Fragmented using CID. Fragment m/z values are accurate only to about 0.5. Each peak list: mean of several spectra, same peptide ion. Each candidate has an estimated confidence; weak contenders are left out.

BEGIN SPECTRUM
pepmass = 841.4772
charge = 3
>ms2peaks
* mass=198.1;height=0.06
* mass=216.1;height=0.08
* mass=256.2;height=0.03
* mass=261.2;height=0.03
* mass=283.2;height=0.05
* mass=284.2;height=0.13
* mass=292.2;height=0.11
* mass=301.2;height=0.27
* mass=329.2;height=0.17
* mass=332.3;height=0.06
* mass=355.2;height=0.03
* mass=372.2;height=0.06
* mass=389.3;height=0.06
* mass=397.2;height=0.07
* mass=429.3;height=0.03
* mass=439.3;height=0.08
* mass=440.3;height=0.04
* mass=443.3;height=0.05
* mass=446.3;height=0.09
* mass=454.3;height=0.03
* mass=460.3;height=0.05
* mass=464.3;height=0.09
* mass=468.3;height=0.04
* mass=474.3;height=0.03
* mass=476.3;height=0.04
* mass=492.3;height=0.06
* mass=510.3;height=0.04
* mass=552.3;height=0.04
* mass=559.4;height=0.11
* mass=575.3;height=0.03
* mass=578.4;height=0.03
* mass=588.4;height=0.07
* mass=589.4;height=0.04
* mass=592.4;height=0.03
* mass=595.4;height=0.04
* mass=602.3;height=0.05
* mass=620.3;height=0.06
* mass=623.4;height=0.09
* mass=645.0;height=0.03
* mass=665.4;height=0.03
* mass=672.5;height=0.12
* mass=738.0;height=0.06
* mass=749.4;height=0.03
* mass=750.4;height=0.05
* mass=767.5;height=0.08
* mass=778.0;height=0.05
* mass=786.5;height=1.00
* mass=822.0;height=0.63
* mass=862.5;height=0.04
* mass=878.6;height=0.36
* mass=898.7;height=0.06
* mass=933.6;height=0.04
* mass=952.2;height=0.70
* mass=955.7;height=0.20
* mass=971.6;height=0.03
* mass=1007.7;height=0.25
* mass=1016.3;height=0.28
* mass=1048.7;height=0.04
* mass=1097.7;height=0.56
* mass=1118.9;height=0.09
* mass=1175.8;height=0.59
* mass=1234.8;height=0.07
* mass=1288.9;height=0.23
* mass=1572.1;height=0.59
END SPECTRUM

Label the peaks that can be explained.
- y3 +GKK, 332.3
- y4 +N, 446.3
- y5 +L, 559.4
- y6 +L, 672.5
- y8 +LL, 898.7
- y9 +G, 955.7
- y10 +Y, 1118.9
- y11 +G, 1175.8
- y11^2+, 588.4
- y12 +I, 1288.9
- y12^2+, 645.0
- y13^2+ +W, 738.0
- y14 +P, 1572.1
- y14^2+, 786.5
- y15^2+ +A, 822.0
- y16^2+ +L, 878.6
- y17^2+ +F, 952.2
- y18^2+ +Q, 1016.3
- y19^2+ +Y, 1097.7
- b3 +ASG, 216.1
- b4 +I, 329.2
- b5 +Y, 492.3
- b6 +Q, 620.3
- b7 +F, 767.5
- b10 +LAP, 1048.7
- b11 +W, 1234.8
- y4-17, 429.3
- b3-18, 198.1
- b5-18, 474.3
- b6-18, 602.3
- b7-18, 749.4
- b7-17, 750.4
- b8-18, 862.5
- b9-18, 933.6
- b12-18^2+, 665.4
- a4, 301.2
- a5, 464.3
- a6, 592.4

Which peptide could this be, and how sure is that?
{"ASGIYQFLAPWIGYGLLLLNGKK": "very strong"}

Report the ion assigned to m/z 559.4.
Ion: y5. m/z: 559.4. Corresponds to the last 5 residues (LNGKK), charge 1+.